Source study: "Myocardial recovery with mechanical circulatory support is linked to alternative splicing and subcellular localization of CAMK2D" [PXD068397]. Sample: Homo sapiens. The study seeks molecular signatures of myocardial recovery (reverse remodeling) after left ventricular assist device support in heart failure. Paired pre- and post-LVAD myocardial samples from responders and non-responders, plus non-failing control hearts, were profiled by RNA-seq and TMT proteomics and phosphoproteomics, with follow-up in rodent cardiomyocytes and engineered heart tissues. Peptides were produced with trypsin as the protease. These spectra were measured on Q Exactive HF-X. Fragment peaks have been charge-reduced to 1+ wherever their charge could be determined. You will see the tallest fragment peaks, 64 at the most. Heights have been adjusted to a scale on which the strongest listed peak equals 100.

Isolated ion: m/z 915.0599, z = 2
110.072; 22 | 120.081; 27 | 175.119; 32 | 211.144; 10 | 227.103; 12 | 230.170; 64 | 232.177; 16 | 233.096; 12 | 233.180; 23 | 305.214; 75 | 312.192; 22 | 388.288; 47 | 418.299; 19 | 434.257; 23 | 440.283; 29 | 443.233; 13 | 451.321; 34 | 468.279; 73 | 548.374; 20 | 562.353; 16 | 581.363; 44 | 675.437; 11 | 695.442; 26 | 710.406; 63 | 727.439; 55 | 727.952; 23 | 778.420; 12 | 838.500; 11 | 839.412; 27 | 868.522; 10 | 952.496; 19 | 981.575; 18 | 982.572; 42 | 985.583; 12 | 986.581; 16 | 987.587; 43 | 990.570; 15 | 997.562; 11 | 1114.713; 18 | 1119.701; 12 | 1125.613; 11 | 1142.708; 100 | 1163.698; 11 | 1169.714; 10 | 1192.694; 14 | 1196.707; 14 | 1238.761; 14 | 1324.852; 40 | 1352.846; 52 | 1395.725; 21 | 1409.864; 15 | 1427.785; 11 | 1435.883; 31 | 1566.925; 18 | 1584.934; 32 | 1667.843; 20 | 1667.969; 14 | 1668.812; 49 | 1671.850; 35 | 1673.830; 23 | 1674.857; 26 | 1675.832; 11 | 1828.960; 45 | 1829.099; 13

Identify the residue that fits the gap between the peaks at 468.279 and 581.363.
Spacing 113.084 -> leucine or isoleucine (L/I), residue mass 113.084.

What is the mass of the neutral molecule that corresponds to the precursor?
Computed: 1828.105 Da. Method: (m/z − 1.00728) × 2.

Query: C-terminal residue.
Leucine or isoleucine (L/I)

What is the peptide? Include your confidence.
[TMTpro]-YLEK[TMTpro]PITMLL
Confidence: 0.99

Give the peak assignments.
{"intact tag": 305.21, "int. PIT": 312.19, "a1": 440.28, "int. PITM": 443.23, "b1": 468.28, "b2": 581.36, "int. LEK[TMTpro]": 675.44, "b3": 710.41, "a4": 1114.71, "b4": 1142.71, "a6": 1324.85, "b6": 1352.85, "b7-H2O": 1435.88, "b8-H2O": 1566.93, "b8": 1584.93}

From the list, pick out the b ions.
b1, b2, b3, b4, b6 and b8.

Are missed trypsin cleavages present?
None.

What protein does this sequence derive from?
Dihydrolipoyllysine-residue acetyltransferase component of pyruvate dehydrogenase complex, mitochondrial (DLAT, P10515), residues 638 to 647.

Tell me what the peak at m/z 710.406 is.
m/z 710.406: b3, the first 3 residues (YLE), charge 1+.